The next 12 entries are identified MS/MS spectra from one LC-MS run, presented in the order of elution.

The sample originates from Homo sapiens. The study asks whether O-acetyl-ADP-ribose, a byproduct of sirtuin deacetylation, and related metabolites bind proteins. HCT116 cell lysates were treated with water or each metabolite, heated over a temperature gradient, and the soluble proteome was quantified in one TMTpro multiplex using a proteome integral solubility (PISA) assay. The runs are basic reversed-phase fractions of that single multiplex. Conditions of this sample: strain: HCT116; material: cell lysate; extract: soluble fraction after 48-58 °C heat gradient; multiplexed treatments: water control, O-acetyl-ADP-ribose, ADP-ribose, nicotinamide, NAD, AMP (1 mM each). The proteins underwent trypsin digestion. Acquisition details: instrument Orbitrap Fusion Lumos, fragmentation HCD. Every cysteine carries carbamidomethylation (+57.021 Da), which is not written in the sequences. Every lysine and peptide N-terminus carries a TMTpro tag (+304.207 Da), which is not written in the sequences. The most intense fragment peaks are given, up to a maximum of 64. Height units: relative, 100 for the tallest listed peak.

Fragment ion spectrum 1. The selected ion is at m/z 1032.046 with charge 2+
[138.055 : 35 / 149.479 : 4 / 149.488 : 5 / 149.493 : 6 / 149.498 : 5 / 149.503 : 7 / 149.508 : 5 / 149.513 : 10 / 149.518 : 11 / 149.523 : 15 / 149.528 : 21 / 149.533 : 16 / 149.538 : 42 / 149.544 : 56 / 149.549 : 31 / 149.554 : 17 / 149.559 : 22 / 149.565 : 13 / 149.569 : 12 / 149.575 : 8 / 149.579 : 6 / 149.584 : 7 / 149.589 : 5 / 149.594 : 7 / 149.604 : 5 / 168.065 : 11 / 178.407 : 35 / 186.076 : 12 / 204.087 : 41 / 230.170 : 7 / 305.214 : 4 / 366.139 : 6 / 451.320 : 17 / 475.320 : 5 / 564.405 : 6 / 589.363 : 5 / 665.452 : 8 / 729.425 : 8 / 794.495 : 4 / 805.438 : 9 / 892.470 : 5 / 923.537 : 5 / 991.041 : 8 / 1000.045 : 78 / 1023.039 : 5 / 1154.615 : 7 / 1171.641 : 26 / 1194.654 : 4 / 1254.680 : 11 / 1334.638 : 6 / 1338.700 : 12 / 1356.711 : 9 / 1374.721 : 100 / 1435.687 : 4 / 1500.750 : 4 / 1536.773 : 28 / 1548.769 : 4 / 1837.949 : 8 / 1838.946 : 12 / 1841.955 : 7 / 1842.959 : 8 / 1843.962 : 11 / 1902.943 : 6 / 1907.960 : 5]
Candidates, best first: {"GLNSESM(ox)TEETLK": "90%"}
Modifications: oxidation on M7 | Organism: Homo sapiens | Order not fixed by the main ion series: G1-L2, S4-E5, M7-T8
Ions assigned: intact tag at 305.21 | y1+ at 451.32 | b2+ at 475.32 | y2+ at 564.41 | b3+ at 589.36 | y3+ at 665.45 | y4+ at 794.50 | b5+ at 805.44 | b6+ at 892.47 | y5+ at 923.54 | parent-CH4SO++ at 1000.05 | parent-H2O++ at 1023.04 | y8-CH4SO+ at 1194.65 | b10-CH4SO+ at 1334.64 | b11-CH4SO+ at 1435.69 | b12-CH4SO+ at 1548.77

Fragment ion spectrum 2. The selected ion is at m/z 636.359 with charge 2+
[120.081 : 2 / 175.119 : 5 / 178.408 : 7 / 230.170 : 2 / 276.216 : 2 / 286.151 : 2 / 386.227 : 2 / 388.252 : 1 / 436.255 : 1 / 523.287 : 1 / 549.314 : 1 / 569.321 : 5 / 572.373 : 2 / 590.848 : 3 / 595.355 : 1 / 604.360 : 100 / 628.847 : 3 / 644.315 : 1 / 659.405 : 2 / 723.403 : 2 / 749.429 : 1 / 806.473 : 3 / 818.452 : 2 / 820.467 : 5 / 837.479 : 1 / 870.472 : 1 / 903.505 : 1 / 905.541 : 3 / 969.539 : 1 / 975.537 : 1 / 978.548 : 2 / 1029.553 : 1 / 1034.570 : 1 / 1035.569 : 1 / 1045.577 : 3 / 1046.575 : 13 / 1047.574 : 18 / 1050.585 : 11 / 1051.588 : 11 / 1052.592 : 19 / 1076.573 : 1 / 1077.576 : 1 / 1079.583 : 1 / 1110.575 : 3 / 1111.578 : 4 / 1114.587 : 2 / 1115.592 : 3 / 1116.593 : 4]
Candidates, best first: {"M(ox)ALSFVQR": "90%"}
Modifications: oxidation on M1 | Organism: Homo sapiens | Order not fixed by the main ion series: L3-S4
Ions assigned: imm(F) at 120.08 | y1+ at 175.12 | y2-NH3+ at 286.15 | b2+ at 523.29 | y4+ at 549.31 | b3-CH4SO+ at 572.37 | parent-CH4SO++ at 604.36 | b4-CH4SO+ at 659.41 | b4+ at 723.40 | y6+ at 749.43 | b5-CH4SO+ at 806.47 | y7+ at 820.47 | b5+ at 870.47 | b6-CH4SO+ at 905.54 | b6+ at 969.54 | b7-H2O+ at 1079.58

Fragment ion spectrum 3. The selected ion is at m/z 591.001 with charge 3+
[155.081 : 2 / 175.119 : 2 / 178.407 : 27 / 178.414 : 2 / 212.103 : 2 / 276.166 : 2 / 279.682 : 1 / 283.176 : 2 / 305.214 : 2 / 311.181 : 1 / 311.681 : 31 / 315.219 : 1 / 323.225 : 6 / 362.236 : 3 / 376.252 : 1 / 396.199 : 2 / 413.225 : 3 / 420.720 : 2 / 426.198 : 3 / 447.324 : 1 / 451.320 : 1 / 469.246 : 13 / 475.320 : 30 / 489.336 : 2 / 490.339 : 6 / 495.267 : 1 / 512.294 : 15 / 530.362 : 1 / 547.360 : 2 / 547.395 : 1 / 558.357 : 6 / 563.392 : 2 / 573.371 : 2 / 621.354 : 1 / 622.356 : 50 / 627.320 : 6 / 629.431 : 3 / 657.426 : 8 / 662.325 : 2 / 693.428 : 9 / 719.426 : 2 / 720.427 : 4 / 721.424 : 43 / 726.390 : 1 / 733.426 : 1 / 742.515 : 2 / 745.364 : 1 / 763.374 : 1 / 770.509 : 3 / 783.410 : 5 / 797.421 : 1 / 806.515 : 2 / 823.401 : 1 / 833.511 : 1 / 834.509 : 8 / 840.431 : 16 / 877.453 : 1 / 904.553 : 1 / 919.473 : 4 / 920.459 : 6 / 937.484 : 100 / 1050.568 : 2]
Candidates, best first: {"GM(ox)IVIGLETHPAGR": "85%"}
Modifications: oxidation on M2 | Organism: Homo sapiens | Order not fixed by the main ion series: M2-I3, G6-G13
Ions assigned: y1+ at 175.12 | intact tag at 305.21 | b1+ at 362.24 | y9++ at 469.25 | b3-CH4SO+ at 558.36 | b3+ at 622.36 | b4-CH4SO+ at 657.43 | a4+ at 693.43 | b4+ at 721.42 | b5-CH4SO+ at 770.51 | a5+ at 806.52 | b5+ at 834.51 | y9-H2O+ at 919.47 | y9-NH3+ at 920.46 | y9+ at 937.48 | y10+ at 1050.57

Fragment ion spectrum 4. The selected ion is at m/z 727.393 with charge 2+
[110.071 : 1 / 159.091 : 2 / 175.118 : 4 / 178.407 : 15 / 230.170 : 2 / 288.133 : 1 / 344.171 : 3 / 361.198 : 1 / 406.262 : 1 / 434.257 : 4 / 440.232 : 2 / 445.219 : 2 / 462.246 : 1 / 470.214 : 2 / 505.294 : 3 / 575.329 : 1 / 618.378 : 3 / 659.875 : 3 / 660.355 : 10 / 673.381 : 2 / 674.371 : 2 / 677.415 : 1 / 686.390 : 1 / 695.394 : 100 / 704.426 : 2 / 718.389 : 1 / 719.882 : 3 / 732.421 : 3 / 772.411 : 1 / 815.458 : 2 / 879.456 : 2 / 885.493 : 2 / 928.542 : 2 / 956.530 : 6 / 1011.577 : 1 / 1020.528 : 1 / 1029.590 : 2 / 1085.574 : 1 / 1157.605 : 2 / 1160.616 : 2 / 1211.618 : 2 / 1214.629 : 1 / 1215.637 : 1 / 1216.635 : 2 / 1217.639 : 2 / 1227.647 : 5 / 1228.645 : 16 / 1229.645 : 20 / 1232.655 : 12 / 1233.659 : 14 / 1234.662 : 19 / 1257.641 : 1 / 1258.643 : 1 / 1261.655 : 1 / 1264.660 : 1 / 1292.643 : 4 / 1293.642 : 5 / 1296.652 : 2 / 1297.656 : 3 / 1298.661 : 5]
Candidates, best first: {"EALNM(ox)LTWR": "90%"}
Modifications: oxidation on M5 | Organism: Homo sapiens | Order not fixed by the main ion series: none
Ions assigned: imm(W) at 159.09 | y1+ at 175.12 | y2-NH3+ at 344.17 | y2+ at 361.20 | a1+ at 406.26 | b1+ at 434.26 | y3-NH3+ at 445.22 | y3+ at 462.25 | b2+ at 505.29 | y4+ at 575.33 | b3+ at 618.38 | parent-CH4SO++ at 695.39 | a4+ at 704.43 | parent-H2O++ at 718.39 | b4+ at 732.42 | y6-CH4SO+ at 772.41 | b5-CH4SO+ at 815.46 | b5+ at 879.46 | y7-CH4SO+ at 885.49 | b6-CH4SO+ at 928.54 | y8-CH4SO+ at 956.53 | y8+ at 1020.53 | b7-CH4SO+ at 1029.59 | b8-H2O+ at 1261.66

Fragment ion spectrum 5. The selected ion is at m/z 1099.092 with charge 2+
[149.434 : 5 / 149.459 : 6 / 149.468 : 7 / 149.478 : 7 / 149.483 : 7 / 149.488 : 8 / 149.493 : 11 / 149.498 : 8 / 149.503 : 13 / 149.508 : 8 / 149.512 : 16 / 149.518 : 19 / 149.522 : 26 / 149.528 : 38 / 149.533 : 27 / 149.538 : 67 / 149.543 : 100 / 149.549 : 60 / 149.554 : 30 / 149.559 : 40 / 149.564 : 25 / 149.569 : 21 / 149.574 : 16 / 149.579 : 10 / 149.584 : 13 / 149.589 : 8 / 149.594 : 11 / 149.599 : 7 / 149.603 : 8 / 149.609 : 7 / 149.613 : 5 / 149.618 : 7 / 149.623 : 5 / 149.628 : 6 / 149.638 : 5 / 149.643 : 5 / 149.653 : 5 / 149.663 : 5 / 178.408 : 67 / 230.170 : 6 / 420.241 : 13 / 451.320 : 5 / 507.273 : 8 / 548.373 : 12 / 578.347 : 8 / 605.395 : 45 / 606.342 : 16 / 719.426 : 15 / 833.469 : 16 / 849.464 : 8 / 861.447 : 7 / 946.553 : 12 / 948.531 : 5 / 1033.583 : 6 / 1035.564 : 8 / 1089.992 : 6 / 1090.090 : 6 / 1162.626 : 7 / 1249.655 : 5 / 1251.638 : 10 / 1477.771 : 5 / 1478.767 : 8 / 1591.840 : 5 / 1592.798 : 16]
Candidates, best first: {"DSVINLSESVEDGPK": "99%"}
Modifications: only the fixed ones | Organism: Homo sapiens | Order not fixed by the main ion series: none
Ions assigned: b1+ at 420.24 | y1+ at 451.32 | b2+ at 507.27 | y2+ at 548.37 | a3+ at 578.35 | y3+ at 605.40 | b3+ at 606.34 | b4+ at 719.43 | b5+ at 833.47 | y5+ at 849.46 | b6+ at 946.55 | y6+ at 948.53 | b7+ at 1033.58 | y7+ at 1035.56 | parent-H2O++ at 1090.09 | b8+ at 1162.63 | b9+ at 1249.66 | y9+ at 1251.64 | b11+ at 1477.77 | y11+ at 1478.77 | y12+ at 1591.84 | b12+ at 1592.80

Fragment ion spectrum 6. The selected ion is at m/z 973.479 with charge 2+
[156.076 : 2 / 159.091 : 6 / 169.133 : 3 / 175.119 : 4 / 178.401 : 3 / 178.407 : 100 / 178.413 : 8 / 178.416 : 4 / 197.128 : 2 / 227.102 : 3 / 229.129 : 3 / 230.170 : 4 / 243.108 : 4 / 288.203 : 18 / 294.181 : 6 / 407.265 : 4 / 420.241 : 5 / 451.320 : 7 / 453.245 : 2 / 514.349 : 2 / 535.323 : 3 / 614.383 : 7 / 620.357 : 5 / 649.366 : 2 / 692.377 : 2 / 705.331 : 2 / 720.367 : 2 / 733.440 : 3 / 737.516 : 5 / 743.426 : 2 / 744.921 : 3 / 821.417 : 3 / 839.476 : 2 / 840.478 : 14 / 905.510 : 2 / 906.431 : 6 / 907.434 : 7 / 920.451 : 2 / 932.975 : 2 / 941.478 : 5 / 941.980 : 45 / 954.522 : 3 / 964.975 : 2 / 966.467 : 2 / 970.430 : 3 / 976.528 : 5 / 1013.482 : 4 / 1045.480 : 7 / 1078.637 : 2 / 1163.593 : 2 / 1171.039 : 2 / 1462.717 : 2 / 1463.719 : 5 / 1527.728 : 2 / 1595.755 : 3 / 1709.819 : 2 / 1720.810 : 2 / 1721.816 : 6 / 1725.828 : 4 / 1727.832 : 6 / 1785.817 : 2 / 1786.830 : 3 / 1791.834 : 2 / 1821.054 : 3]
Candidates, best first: {"DSLLQDGEFSM(ox)DLR": "90%"}
Modifications: oxidation on M11 | Organism: Homo sapiens | Order not fixed by the main ion series: S2-L3, Q5-D6, G7-D12
Ions assigned: y1+ at 175.12 | y2+ at 288.20 | b1+ at 420.24 | b3+ at 620.36 | y6-CH4SO+ at 720.37 | b4+ at 733.44 | y8-CH4SO+ at 906.43 | y8-CH4SO+ M+1 at 907.43 | parent-CH4SO++ at 941.48 | y8+ at 970.43 | b6+ at 976.53 | y13-CH4SO+ at 1462.72

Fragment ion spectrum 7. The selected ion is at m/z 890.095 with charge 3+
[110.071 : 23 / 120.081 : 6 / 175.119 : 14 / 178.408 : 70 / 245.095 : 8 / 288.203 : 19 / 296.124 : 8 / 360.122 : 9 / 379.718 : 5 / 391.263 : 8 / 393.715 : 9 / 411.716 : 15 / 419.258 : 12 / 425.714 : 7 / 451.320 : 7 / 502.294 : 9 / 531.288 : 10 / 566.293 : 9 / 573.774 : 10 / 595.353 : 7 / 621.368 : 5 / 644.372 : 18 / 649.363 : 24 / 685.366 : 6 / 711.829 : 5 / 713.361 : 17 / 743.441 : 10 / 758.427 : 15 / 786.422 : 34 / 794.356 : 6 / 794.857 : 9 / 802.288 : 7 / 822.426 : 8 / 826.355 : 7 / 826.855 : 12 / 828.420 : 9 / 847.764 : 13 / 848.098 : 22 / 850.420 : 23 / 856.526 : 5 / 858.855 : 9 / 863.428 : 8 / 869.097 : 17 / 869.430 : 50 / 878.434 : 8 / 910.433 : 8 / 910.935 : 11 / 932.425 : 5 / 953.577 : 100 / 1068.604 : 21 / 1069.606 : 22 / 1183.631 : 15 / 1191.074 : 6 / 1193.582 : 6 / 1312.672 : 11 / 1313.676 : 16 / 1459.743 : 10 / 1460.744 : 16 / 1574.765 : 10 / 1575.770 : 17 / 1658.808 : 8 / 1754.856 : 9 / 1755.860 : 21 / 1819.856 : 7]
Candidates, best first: {"NM(ox)FHPM(ox)DFEDDPLVLNEIR": "99%"}
Modifications: oxidation on M2 and oxidation on M6 | Organism: Homo sapiens | Order not fixed by the main ion series: P5-M6, N16-E17
Ions assigned: imm(H) at 110.07 | imm(F) at 120.08 | y1+ at 175.12 | y2+ at 288.20 | internal PM(ox)D at 360.12 | a1+ at 391.26 | b1+ at 419.26 | b4++ at 425.71 | b2-CH4SO+ at 502.29 | y4+ at 531.29 | b2+ at 566.29 | y5+ at 644.37 | b3-CH4SO+ at 649.36 | a3+ at 685.37 | b3+ at 713.36 | y6+ at 743.44 | b4-CH4SO+ at 786.42 | a4+ at 822.43 | b4+ at 850.42 | y7+ at 856.53 | y8+ at 953.58 | y9+ at 1068.60 | y9+ M+1 at 1069.61 | y10+ at 1183.63 | y11+ at 1312.67 | y11+ M+1 at 1313.68 | y12+ at 1459.74 | y12+ M+1 at 1460.74 | y13+ at 1574.77 | y13+ M+1 at 1575.77 | y15-CH4SO+ at 1754.86

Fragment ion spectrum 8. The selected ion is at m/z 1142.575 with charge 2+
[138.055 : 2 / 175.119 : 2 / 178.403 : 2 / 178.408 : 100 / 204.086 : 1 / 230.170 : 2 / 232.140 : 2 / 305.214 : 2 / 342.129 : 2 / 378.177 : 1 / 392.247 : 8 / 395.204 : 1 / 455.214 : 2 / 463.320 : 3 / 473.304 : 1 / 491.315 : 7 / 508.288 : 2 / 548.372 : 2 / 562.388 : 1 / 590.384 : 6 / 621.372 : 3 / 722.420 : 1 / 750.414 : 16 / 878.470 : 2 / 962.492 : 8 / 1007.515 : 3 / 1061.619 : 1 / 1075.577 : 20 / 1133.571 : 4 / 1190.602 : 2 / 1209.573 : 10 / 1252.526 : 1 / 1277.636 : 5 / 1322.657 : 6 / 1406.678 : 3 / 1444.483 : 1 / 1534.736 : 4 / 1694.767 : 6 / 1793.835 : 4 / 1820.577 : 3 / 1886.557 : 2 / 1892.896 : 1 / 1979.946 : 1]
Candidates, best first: {"SVVCQESDLPDELLYGR": "99%"}
Modifications: only the fixed ones | Organism: Homo sapiens | Order not fixed by the main ion series: P10-D11
Ions assigned: y1+ at 175.12 | y2+ at 232.14 | intact tag at 305.21 | internal PDE at 342.13 | y3-NH3+ at 378.18 | b1+ at 392.25 | y3+ at 395.20 | internal LPDE at 455.21 | a2+ at 463.32 | b2-H2O+ at 473.30 | b2+ at 491.32 | y4+ at 508.29 | a3+ at 562.39 | b3+ at 590.38 | y5+ at 621.37 | a4+ at 722.42 | b4+ at 750.41 | b5+ at 878.47 | y8+ at 962.49 | b6+ at 1007.52 | y9+ at 1075.58 | parent-H2O++ at 1133.57 | y10+ at 1190.60 | b8+ at 1209.57 | y11+ at 1277.64 | b9+ at 1322.66 | y12+ at 1406.68 | b11+ at 1534.74 | y14+ at 1694.77 | y15+ at 1793.84 | y16+ at 1892.90

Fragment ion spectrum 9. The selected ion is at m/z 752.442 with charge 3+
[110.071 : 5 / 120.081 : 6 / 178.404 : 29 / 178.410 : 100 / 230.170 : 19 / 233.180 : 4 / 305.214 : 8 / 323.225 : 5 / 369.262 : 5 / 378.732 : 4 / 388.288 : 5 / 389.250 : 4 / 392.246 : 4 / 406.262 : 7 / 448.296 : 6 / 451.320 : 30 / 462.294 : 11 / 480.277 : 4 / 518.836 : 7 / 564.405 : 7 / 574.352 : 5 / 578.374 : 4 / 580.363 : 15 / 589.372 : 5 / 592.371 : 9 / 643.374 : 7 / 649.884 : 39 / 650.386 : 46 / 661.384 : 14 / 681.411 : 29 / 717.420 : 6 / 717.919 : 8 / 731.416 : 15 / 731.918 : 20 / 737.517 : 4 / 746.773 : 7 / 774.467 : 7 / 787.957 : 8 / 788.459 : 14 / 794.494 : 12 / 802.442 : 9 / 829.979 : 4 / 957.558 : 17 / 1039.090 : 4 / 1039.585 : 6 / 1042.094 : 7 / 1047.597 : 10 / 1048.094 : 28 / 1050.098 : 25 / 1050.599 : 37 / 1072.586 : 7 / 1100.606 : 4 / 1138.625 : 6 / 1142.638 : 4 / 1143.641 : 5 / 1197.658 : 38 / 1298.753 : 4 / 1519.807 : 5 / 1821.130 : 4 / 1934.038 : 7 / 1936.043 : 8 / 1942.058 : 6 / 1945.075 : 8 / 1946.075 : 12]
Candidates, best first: {"KGELFDYLTEK": "99%"}
Modifications: only the fixed ones | Organism: Homo sapiens | Order not fixed by the main ion series: G2-E3
Ions assigned: imm(F) at 120.08 | intact tag at 305.21 | b1++ at 369.26 | y1+ at 451.32 | b3++ at 462.29 | b4++ at 518.84 | y2+ at 580.36 | b5++ at 592.37 | b6++ at 649.88 | b6++ M+1 at 650.39 | y3+ at 681.41 | b7++ at 731.42 | b7++ M+1 at 731.92 | b1+ at 737.52 | parent-NH3+++ at 746.77 | b8++ at 787.96 | b8++ M+1 at 788.46 | y4+ at 794.49 | y5+ at 957.56 | y6+ at 1072.59 | b6+ at 1298.75

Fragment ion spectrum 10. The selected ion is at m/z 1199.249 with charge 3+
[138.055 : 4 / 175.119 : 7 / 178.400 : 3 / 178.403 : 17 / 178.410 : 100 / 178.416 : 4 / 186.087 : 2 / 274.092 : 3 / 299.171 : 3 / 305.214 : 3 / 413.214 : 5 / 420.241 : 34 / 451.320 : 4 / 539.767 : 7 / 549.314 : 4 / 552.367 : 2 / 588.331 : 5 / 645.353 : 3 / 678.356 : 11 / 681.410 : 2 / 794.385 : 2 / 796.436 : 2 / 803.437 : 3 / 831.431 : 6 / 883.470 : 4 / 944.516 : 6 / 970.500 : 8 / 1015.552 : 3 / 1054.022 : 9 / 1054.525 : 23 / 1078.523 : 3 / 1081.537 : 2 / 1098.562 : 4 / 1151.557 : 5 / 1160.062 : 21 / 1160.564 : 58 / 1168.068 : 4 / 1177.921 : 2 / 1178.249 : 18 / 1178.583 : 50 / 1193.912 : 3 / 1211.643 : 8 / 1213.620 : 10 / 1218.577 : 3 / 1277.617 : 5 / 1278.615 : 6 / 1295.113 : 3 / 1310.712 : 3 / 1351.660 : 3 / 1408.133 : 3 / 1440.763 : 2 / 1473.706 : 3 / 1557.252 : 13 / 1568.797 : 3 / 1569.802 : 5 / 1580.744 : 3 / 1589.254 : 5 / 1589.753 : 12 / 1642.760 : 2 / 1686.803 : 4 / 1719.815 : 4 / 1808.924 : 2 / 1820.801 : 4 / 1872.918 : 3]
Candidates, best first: {"DPAGWLAM(ox)DPDSGQVTAVGTLDREDEQFVR": "90%"}
Modifications: oxidation on M8 | Organism: Homo sapiens | Order not fixed by the main ion series: P2-A3, M8-D9, P10-D11, S12-D22, R23-D25, Q27-V29
Ions assigned: y1+ at 175.12 | intact tag at 305.21 | b1+ at 420.24 | y8++ at 539.77 | y4+ at 549.31 | b3+ at 588.33 | b4+ at 645.35 | y5+ at 678.36 | a5+ at 803.44 | b5+ at 831.43 | b6+ at 944.52 | b7+ at 1015.55 | y19++ at 1054.02 | y8+ at 1078.52 | y21-NH3++ at 1151.56 | y21++ at 1160.06 | y21++ M+1 at 1160.56 | parent-CH4SO+++ at 1177.92 | b9-CH4SO+ at 1213.62 | b9+ at 1277.62 | b9+ M+1 at 1278.62

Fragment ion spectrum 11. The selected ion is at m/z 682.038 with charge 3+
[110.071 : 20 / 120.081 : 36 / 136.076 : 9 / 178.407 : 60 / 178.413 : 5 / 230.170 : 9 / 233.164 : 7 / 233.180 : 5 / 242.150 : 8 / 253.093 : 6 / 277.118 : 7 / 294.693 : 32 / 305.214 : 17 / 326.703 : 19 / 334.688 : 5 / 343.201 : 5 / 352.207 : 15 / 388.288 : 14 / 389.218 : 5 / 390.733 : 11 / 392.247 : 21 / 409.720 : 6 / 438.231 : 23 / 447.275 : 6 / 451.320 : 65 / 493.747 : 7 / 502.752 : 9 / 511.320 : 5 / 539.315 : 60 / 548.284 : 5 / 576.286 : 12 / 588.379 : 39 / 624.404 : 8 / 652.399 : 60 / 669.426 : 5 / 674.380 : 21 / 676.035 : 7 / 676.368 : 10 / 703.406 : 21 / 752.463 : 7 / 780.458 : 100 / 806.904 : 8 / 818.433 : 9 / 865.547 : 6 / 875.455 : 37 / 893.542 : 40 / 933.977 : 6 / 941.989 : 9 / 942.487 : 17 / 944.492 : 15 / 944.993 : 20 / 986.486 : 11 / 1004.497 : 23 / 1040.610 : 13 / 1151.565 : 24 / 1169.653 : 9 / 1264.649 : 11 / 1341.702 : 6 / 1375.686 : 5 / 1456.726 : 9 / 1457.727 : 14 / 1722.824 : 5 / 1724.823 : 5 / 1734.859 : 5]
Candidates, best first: {"SQPNTMTSLQNSK": "90%"}
Modifications: only the fixed ones | Organism: Homo sapiens | Order not fixed by the main ion series: Q2-S8, N11-S12
Ions assigned: intact tag at 305.21 | y3++ at 326.70 | y4++ at 390.73 | b1+ at 392.25 | y5++ at 447.28 | y1+ at 451.32 | y3+ at 652.40 | parent-H2O+++ at 676.04 | parent-NH3+++ at 676.37 | y4+ at 780.46 | y12-NH3++ at 818.43 | y5+ at 893.54 | b8+ at 1151.57 | b9+ at 1264.65 | b10-NH3+ at 1375.69

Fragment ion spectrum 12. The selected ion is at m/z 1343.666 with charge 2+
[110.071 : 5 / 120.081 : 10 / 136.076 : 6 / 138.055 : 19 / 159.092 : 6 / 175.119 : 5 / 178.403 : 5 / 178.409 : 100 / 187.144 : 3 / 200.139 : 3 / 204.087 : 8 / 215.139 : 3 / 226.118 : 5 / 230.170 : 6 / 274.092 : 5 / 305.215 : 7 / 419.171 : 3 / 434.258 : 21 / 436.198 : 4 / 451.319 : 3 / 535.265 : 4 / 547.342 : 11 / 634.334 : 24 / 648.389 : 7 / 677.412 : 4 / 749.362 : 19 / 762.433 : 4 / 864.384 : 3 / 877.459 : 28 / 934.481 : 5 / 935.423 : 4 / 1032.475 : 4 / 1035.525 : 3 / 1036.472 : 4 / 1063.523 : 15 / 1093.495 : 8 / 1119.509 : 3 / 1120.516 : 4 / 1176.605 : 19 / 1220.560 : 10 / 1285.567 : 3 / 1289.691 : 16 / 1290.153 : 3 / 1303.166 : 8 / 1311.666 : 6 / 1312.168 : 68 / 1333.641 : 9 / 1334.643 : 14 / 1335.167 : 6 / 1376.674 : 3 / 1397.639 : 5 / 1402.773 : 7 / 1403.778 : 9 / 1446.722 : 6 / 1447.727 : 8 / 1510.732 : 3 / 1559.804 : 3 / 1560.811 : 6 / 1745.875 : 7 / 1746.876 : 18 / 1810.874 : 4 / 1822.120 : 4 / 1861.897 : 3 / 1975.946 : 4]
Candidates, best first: {"ELTNDGELILTM(ox)TADDVVCTR": "99%"}
Modifications: oxidation on M12 | Organism: Homo sapiens | Order not fixed by the main ion series: T11-M12, C19-T20
Ions assigned: y1+ at 175.12 | intact tag at 305.22 | y3-NH3+ at 419.17 | b1+ at 434.26 | y3+ at 436.20 | y4+ at 535.27 | b2+ at 547.34 | y5+ at 634.33 | b3+ at 648.39 | y6+ at 749.36 | b4+ at 762.43 | y7+ at 864.38 | b5+ at 877.46 | b6+ at 934.48 | y8+ at 935.42 | a7+ at 1035.53 | y9+ at 1036.47 | b7+ at 1063.52 | y10-CH4SO+ at 1119.51 | y10-CH4SO+ M+1 at 1120.52 | b8+ at 1176.61 | y11-CH4SO+ at 1220.56 | b9+ at 1289.69 | parent-CH4SO++ at 1311.67 | y12-CH4SO+ at 1333.64 | y12-CH4SO+ M+1 at 1334.64 | y12+ at 1397.64 | b10+ at 1402.77 | b10+ M+1 at 1403.78 | y13-CH4SO+ at 1446.72 | y13-CH4SO+ M+1 at 1447.73 | y13+ at 1510.73 | y14-CH4SO+ at 1559.80 | y14-CH4SO+ M+1 at 1560.81 | y16-CH4SO+ at 1745.88